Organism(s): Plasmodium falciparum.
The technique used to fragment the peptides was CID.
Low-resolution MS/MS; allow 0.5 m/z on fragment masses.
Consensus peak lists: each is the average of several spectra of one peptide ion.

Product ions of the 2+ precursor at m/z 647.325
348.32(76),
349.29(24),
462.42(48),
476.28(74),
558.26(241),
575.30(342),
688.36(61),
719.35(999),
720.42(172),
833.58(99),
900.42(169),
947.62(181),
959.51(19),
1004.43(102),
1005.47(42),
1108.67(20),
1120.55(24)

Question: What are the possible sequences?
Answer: {"SFLNIENVSDR": "99%"}

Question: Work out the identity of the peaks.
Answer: {"b3+": 348.32, "b4+": 462.42, "y4+": 476.28, "b5-NH3+": 558.26, "b5+": 575.30, "y6+": 719.35, "y6+ iso1": 720.42, "b8-NH3+": 900.42, "b9+": 1004.43, "b9+ iso1": 1005.47}